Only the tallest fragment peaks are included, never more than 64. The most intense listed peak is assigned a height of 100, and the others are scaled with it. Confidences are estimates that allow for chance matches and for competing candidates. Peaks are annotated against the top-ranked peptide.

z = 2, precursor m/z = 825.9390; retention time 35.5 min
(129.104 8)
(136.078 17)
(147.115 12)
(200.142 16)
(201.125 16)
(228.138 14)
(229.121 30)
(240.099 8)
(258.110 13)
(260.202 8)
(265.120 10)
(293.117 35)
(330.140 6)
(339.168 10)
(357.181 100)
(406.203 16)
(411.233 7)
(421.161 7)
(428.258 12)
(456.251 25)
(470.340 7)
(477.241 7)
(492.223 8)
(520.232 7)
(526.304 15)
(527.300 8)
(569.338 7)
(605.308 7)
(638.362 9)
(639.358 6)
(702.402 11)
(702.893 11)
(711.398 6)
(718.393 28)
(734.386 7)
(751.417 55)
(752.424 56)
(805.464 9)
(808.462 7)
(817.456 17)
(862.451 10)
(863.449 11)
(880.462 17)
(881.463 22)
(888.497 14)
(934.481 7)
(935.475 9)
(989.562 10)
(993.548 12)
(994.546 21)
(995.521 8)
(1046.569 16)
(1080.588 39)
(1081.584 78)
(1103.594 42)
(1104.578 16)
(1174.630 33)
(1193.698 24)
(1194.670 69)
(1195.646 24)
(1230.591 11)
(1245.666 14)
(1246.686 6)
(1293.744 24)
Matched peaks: 136.078 is immonium Y; 228.138 is internal AVG; 265.120 is a2; 293.117 is b2; 406.203 is b3; 477.241 is b4; 718.393 is y7; 817.456 is y8; 888.497 is y9; 1046.569 is y11; 1103.594 is y12; 1174.630 is y13; 1245.666 is y14
Best hit: YELAAGGTAVGTGLNTR
How sure: 99%
Chemical formula: C70H115N21O25
Precursor error: +15.8 ppm
Bond coverage: 8 of 16
Source protein: Fumarate hydratase, mitochondrial (FH, P07954)
Taxon: Homo sapiens

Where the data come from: The sample analysed here came from Homo sapiens. The sample: strain: HK-2; material: cells; treatment: sodium oxalate. Protease: trypsin. Note that the data were acquired on Q Exactive with HCD fragmentation.